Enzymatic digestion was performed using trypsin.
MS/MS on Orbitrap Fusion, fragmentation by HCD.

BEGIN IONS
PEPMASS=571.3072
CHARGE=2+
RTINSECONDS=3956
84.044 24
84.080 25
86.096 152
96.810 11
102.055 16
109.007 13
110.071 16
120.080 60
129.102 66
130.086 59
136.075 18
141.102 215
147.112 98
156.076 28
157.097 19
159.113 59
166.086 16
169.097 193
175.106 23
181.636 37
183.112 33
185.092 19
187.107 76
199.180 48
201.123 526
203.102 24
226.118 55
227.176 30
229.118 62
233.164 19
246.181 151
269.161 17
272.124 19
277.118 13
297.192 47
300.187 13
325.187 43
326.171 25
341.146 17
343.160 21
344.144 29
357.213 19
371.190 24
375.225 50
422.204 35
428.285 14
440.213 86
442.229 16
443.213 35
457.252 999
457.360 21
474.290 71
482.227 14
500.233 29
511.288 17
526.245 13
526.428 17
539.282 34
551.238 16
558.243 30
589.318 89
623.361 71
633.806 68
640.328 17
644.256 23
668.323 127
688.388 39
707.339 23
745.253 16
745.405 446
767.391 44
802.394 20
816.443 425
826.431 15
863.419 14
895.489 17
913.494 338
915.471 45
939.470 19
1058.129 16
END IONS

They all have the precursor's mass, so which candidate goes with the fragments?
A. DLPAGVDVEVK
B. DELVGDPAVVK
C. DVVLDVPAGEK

Best fit: A

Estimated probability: 99%
Assignments: 147.11 (y1), 246.18 (y2), 375.23 (y3), 474.29 (y4), 589.32 (y5), 688.39 (y6), 745.41 (y7), 816.44 (y8), 913.49 (y9), 457.25 (y9++), 229.12 (b2), 326.17 (b3), 668.32 (b7), 767.39 (b8), 129.10 (y1-H2O), 130.09 (y1-NH3), 357.21 (y3-H2O), 895.49 (y9-H2O), 201.12 (a2), 640.33 (a7), 141.10 (PA-CO internal), 157.10 (GV internal), 169.10 (PA internal), 226.12 (PAG internal), 272.12 (GVD internal), 325.19 (PAGV internal), 343.16 (AGVD internal), 344.14 (DVE internal), 371.19 (GVDV internal), 440.21 (PAGVD internal), 443.21 (VDVE internal), 539.28 (PAGVDV internal), 84.04 (imm. E-H2O), 84.08 (imm. K-NH3), 86.10 (imm. L/I), 102.06 (imm. E)